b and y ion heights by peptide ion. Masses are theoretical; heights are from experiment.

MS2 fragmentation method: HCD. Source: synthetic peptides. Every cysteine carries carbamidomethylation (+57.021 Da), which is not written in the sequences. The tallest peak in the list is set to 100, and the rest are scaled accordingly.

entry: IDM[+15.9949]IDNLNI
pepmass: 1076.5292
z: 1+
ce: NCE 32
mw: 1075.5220
peak_mz: [831.3917, 718.3076, 604.2647, 489.2378, 376.1537, 246.1448, 229.1183]
h: [13, 26, 24, 8, 100, 6, 13]
label: ["b7", "b6", "b5", "b4", "b3", "y2", "b2"]

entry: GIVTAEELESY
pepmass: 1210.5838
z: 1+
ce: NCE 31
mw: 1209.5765
peak_mz: [942.4778, 813.4352, 700.3512, 571.3086, 442.2660, 398.1558, 371.2289, 270.1812, 269.1132, 182.0812, 171.1128]
h: [13, 30, 100, 69, 42, 6, 62, 40, 17, 14, 29]
label: ["b9", "b8", "b7", "b6", "b5", "y3", "b4", "b3", "y2", "y1", "b2"]

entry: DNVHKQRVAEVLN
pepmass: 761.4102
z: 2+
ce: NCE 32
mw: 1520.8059
peak_mz: [1389.7598, 1276.6757, 1193.6749, 1177.6073, 1056.6160, 1048.5647, 977.5275, 928.5211, 878.4591, 800.4625, 722.3580, 703.8968, 695.3835, 646.8753, 638.8415, 597.3411, 594.2994, 589.3073, 545.2930, 524.7859, 489.2674, 474.2558, 466.2045, 439.7332, 345.2133, 329.1456, 246.1448, 230.0771, 133.0608]
h: [2, 8, 9, 15, 21, 5, 3, 17, 4, 7, 4, 7, 59, 3, 98, 19, 10, 100, 1, 16, 6, 1, 17, 4, 2, 4, 16, 31, 16]
label: ["b12", "b11", "y10", "b10", "y9", "b9", "b8", "y8", "b7", "y7", "b6", "y12^2", "b12^2", "y11^2", "b11^2", "y10^2", "b5", "b10^2", "y5", "b9^2", "b8^2", "y4", "b4", "b7^2", "y3", "b3", "y2", "b2", "y1"]

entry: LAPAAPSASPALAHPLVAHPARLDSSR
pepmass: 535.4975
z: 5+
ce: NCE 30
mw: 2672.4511
peak_mz: [1077.0824, 998.0478, 954.5317, 906.0054, 870.4868, 813.9448, 778.4262, 774.4206, 750.7416, 718.3906, 709.8968, 689.3800, 679.3774, 665.7009, 661.3704, 636.6902, 608.3402, 604.8284, 604.3394, 580.6603, 555.2941, 542.9656, 519.7756, 519.2866, 473.6003, 451.2462, 441.2494, 424.2554, 353.2183, 349.1830, 282.1812, 185.1284, 175.1190]
h: [2, 2, 11, 4, 7, 17, 22, 2, 10, 12, 100, 8, 3, 16, 9, 84, 2, 14, 24, 13, 10, 5, 4, 13, 20, 16, 2, 4, 8, 9, 7, 13, 2]
label: ["y21^2", "y19^2", "y18^2", "y17^2", "y16^2", "y15^2", "y14^2", "y23^3", "y22^3", "y21^3", "y13^2", "y20^3", "b8", "y19^3", "y12^2", "y18^3", "b7", "y11^2", "y17^3", "y16^3", "y10^2", "y15^3", "y9^2", "y14^3", "y13^3", "y8^2", "y12^3", "b5", "b4", "y3", "b3", "b2", "y1"]

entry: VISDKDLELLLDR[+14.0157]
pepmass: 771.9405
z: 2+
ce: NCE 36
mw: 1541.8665
peak_mz: [1330.7213, 1243.6892, 1128.6624, 1013.5513, 1000.5673, 885.5404, 772.4564, 771.4247, 722.4063, 665.8643, 658.3406, 643.4138, 622.3483, 564.8348, 530.3297, 417.2456, 415.2187, 304.1616, 300.1918, 213.1598, 189.1346]
h: [67, 15, 27, 2, 100, 68, 59, 11, 14, 23, 9, 40, 8, 19, 20, 15, 2, 11, 3, 29, 54]
label: ["y11", "y10", "y9", "b9", "y8", "y7", "y6", "b7", "y12^2", "y11^2", "b6", "y5", "y10^2", "y9^2", "y4", "y3", "b4", "y2", "b3", "b2", "y1"]

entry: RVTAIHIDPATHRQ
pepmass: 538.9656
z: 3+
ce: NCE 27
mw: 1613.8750
peak_mz: [937.4850, 906.5156, 824.4009, 791.4886, 709.3740, 678.4045, 612.3212, 541.3456, 537.7756, 502.2878, 469.2462, 453.7614, 440.2365, 428.2616, 412.7041, 396.2480, 355.1906, 339.7059, 303.1775, 147.0764]
h: [7, 10, 23, 1, 69, 15, 3, 29, 5, 1, 5, 100, 3, 2, 4, 13, 24, 61, 2, 8]
label: ["y8", "b8", "y7", "b7", "y6", "b6", "y5", "b5", "y9^2", "b9^2", "y8^2", "b8^2", "y3", "b4", "y7^2", "b7^2", "y6^2", "b6^2", "y2", "y1"]

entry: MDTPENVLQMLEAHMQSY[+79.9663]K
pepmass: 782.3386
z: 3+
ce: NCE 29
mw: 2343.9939
peak_mz: [1558.6793, 1317.5367, 1186.4962, 1107.4840, 1073.4122, 1049.9705, 999.4467, 950.9203, 944.3696, 886.3990, 873.3325, 829.3775, 787.3291, 779.8433, 736.2736, 723.3013, 659.2720, 477.1745, 437.1699, 348.1224, 247.0747, 147.1128]
h: [4, 11, 10, 34, 12, 26, 100, 15, 13, 33, 11, 14, 4, 41, 6, 5, 3, 11, 9, 29, 54, 6]
label: ["y12", "y10", "y9", "y18^2", "y8", "y17^2", "y16^2", "y15^2", "y7", "y14^2", "y6", "y13^2", "b7", "y12^2", "y5", "y11^2", "y10^2", "y3", "y6^2", "b3", "b2", "y1"]

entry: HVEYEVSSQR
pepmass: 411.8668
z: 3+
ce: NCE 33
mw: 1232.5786
peak_mz: [757.3515, 658.2831, 576.3100, 530.2407, 529.2405, 477.2416, 390.2096, 366.1772, 303.1775, 265.1239, 239.1244, 237.1346, 195.6084, 175.1190]
h: [2, 33, 24, 8, 28, 100, 27, 21, 9, 1, 2, 33, 1, 18]
label: ["b6", "b5", "y5", "b9^2", "b4", "y4", "y3", "b3", "y2", "b4^2", "y4^2", "b2", "y3^2", "y1"]

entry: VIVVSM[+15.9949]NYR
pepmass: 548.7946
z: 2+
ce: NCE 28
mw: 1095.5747
peak_mz: [997.5135, 884.4294, 785.3610, 686.2927, 599.2606, 499.2604, 452.2252, 442.7184, 411.2966, 393.1842, 343.6500, 312.2282, 213.1598, 175.1190]
h: [4, 100, 60, 58, 6, 1, 2, 11, 2, 4, 3, 26, 73, 3]
label: ["y8", "y7", "y6", "y5", "y4", "y8^2", "y3", "y7^2", "b4", "y6^2", "y5^2", "b3", "b2", "y1"]